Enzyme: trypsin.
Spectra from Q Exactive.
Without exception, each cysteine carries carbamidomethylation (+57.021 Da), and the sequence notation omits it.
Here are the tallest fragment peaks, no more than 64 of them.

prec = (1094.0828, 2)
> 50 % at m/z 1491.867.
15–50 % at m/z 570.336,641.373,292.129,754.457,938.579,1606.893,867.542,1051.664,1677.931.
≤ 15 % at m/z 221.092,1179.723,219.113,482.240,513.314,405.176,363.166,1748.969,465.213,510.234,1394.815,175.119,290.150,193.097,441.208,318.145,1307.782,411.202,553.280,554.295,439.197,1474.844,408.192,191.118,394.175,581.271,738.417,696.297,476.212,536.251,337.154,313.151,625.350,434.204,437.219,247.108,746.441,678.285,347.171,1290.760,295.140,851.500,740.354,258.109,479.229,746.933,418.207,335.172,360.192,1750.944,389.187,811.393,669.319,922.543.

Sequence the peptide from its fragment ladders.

The neutral mass is 2186.151 Da for the 2+ precursor at m/z 1094.0828.

Series: y; read from: C-terminus; start: water plus a proton (19.018):
y1 175.119: +156.101 = R
y? 513.314: +338.195 = an open gap
y? 570.336: +57.022 = G
y? 641.373: +71.037 = A
y? 754.457: +113.084 = L/I
y? 867.542: +113.085 = L/I
y? 938.579: +71.037 = A
y? 1051.664: +113.085 = L/I
y? 1179.723: +128.059 = Q
y? 1307.782: +128.059 = Q
y? 1394.815: +87.033 = S
y? 1491.867: +97.052 = P
y? 1606.893: +115.026 = D
y? 1677.931: +71.038 = A
y? 1748.969: +71.038 = A
MH+ - last y ion: 438.19 = an open gap

b ladder, starting at 1.007 for a proton, read from the N-terminus:
b2 221.092: +220.085 = a gap that fits G + Y (order open)
b3 292.129: +71.037 = A
b4 439.197: +147.068 = F
b5 510.234: +71.037 = A
b6 581.271: +71.037 = A
b7 696.297: +115.026 = D

Sequence with mass gaps: <220.085>AFAADPSQQLALLAG<338.195>R. Any L could be I.

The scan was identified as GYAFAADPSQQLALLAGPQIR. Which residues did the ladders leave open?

- GY: calculated 220.085, observed 220.085
- PQI: calculated 338.195, observed 338.195
The peptide's calculated mass is 2186.148 Da.

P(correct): 0.99
Ions assigned: 175.119 -> y1, 191.118 -> int AF-CO, 193.097 -> a2, 219.113 -> int AF, 221.092 -> b2, 258.109 -> int AAD, 290.150 -> int AFA, 292.129 -> b3, 295.140 -> int PSQ-H2O, 313.151 -> int PSQ, 405.176 -> int FAAD, 411.202 -> a4, 439.197 -> b4, 441.208 -> int PSQQ, 482.240 -> a5, 510.234 -> b5, 513.314 -> y4, 553.280 -> a6, 554.295 -> int PSQQL, 570.336 -> y5, 581.271 -> b6, 641.373 -> y6, 678.285 -> b7-H2O, 696.297 -> b7, 746.441 -> y14 2+, 754.457 -> y7, 867.542 -> y8, 938.579 -> y9, 1051.664 -> y10, 1179.723 -> y11, 1290.760 -> y12-NH3, 1307.782 -> y12, 1394.815 -> y13, 1474.844 -> y14-NH3, 1491.867 -> y14, 1606.893 -> y15, 1677.931 -> y16, 1748.969 -> y17